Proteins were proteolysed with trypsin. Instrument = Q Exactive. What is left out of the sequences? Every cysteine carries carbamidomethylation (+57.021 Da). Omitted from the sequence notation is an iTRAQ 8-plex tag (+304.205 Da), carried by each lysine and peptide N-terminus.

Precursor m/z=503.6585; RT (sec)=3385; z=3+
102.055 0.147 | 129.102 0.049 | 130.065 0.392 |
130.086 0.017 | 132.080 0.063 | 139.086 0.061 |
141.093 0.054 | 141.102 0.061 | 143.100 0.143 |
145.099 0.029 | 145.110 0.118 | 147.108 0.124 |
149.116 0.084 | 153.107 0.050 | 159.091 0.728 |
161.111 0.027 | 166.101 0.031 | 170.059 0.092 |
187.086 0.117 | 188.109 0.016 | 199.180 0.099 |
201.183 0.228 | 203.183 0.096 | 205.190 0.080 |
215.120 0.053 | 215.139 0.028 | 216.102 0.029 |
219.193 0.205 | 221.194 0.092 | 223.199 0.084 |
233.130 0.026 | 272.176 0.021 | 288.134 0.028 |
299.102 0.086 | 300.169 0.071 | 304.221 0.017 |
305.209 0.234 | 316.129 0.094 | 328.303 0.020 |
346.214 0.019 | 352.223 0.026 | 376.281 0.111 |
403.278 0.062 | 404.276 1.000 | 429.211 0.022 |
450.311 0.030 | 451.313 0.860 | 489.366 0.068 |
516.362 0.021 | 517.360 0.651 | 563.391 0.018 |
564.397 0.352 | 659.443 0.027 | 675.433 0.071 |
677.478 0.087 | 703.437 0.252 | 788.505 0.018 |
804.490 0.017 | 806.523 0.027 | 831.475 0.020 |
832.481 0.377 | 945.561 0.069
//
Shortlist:
- VIWELIK - 99%
Modifications: only the fixed ones; Calculated monoisotopic mass: 1507.9588 Da; Bonds covered: 6 of 6; Organism: Ctenopharyngodon idella
Fragment ions: {"b1": 404.276, "y1": 451.313, "imm(W)": 159.091, "b2": 517.360, "b4": 832.481, "y2": 564.397, "b3": 703.437, "cleaved tag": 305.209, "imm(E)": 102.055, "a1": 376.281, "y3": 677.478, "internal-IW": 300.169, "b5": 945.561, "a2": 489.366, "y4": 806.523, "internal-IWE": 429.211, "y4-H2O": 788.505}